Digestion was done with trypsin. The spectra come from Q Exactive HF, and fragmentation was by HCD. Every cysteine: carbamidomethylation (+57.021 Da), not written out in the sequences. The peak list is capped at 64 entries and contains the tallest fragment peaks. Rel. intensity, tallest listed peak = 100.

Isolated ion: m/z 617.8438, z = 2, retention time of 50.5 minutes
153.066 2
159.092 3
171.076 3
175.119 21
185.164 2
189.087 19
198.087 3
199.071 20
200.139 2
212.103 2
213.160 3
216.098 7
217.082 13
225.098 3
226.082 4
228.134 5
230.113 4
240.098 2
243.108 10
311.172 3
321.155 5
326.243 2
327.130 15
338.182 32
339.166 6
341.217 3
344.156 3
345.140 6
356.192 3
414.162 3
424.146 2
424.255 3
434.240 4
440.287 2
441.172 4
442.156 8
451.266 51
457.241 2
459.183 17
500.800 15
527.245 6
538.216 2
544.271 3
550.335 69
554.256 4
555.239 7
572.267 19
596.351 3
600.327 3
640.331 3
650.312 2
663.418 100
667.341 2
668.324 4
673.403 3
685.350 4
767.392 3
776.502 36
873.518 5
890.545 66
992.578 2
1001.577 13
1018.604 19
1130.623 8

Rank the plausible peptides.
DTQNLLVIYR (confident, 99%)

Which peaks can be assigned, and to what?
175.119 y1
185.164 int. LV-CO
189.087 a2
199.071 b2-H2O
200.139 int. NL-CO
212.103 int. TQ-H2O
213.160 int. LV
217.082 b2
228.134 int. NL
230.113 int. TQ
243.108 int. QN
321.155 y2-NH3
326.243 int. LLV
327.130 b3-H2O
338.182 y2
341.217 int. NLL
344.156 int. TQN
345.140 b3
356.192 int. QNL
434.240 y3-NH3
440.287 int. NLLV
441.172 b4-H2O
442.156 b4-NH3
451.266 y3
457.241 int. TQNL
459.183 b4
544.271 a5
550.335 y4
554.256 b5-H2O
555.239 b5-NH3
572.267 b5
663.418 y5
667.341 b6-H2O
668.324 b6-NH3
685.350 b6
767.392 b7-NH3
776.502 y6
873.518 y7-NH3
890.545 y7
1001.577 y8-NH3
1018.604 y8

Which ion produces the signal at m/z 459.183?
Peak m/z 459.183 -> b4: the first 4 residues (DTQN), charge 1+.

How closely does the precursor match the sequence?
theoretical_mz=617.8431; error=+1.1 ppm.

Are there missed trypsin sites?
The peptide contains none.